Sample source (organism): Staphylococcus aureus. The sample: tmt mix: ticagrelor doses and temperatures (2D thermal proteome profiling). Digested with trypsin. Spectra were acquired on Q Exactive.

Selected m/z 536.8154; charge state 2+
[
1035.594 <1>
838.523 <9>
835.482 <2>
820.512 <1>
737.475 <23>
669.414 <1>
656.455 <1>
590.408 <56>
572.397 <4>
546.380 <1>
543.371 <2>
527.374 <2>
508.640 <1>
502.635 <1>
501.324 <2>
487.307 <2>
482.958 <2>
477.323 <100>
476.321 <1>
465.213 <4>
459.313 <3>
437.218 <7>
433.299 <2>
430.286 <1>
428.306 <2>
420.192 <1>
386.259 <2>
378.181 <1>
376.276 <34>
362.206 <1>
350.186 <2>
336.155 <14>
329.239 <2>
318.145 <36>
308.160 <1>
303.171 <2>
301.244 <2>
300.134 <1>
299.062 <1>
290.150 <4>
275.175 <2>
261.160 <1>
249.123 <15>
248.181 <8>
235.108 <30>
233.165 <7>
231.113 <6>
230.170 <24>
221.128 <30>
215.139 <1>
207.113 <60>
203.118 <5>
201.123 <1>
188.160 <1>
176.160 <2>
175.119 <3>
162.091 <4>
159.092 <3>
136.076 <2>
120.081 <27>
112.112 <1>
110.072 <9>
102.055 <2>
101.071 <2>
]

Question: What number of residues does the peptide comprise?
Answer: 7 residues in total.

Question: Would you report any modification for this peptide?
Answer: Yes. On the peptide: a TMT 6/10/11-plex tag on K7.

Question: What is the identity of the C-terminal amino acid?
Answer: Lysine, symbol K.

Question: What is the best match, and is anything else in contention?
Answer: SFTFITK(+229.16) (prob. 98%)

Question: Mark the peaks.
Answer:
376.28 y1
477.32 y2
590.41 y3
737.48 y4
838.52 y5
235.11 b2
336.16 b3
459.31 y2-H2O
572.40 y3-H2O
820.51 y5-H2O
318.15 b3-H2O
465.21 b4-H2O
207.11 a2
308.16 a3
215.14 int. IT
221.13 int. FT-CO
231.11 int. FT-H2O
233.17 int. FI-CO
249.12 int. FT
261.16 int. FI
362.21 int. TFI
120.08 imm(F)
230.17 cleaved tag

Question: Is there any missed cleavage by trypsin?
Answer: Missed sites: 0.

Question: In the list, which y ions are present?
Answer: y1, y2, y3, y4 and y5.

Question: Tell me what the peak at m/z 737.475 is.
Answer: For m/z 737.475, the assignment is y4: the last 4 residues (FITK), charge 1+.

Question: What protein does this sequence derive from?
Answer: Large ribosomal subunit protein uL11 (rplK, P0A0F1), residues 65 to 71.